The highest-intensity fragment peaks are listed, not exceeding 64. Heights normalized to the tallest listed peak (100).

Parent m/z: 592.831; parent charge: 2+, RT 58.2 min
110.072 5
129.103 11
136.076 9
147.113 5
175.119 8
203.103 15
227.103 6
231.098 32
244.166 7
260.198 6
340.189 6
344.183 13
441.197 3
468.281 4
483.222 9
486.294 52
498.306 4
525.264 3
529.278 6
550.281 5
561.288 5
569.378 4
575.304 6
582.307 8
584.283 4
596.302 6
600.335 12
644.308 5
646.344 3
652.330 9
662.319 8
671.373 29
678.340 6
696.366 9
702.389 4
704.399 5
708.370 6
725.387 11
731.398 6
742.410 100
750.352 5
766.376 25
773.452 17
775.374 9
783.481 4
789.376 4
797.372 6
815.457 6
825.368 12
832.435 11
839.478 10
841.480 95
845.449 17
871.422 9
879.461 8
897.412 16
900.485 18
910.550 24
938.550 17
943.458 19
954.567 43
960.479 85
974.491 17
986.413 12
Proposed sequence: TEIVAANPELK
Certainty: very strong, 99%
Other candidates: n/a
Molecular formula: C52H89N13O18; Theoretical neutral mass: 1183.6449 Da; Matched intensity: 47%; Backbone bonds with an ion: 8 of 10; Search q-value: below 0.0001; Precursor neutral mass: 1183.647 Da; Stretches of unproven order: T1-E2, P8-E9
Peak assignments:
| m/z | ion |
|---|---|
| 129.103 | y1-H2O |
| 147.113 | y1 |
| 203.103 | a2 |
| 227.103 | PE internal |
| 231.098 | b2 |
| 260.198 | y2 |
| 340.189 | PEL internal |
| 344.183 | b3 |
| 468.281 | y4-H2O |
| 486.294 | y4 |
| 600.335 | y5 |
| 671.373 | y6 |
| 725.387 | y7-NH3 |
| 742.410 | y7 |
| 841.480 | y8 |
| 954.567 | y9 |

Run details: Species in the dataset: Homo sapiens and Toxoplasma gondii RH. Recorded for this sample: strain: RH AP2XII-1 mAID / AP2XI-2 mAID; material: infected human foreskin fibroblast cells; genotype: AP2XII-1 and AP2XI-2 conditional double knockdown (auxin-inducible degron); treatment: indole-3-acetic acid (AP2 depletion); time: 48 h; medium: DMEM with 10% fetal bovine serum. Digestion was done with trypsin. Mass spectrometer: Q Exactive HF.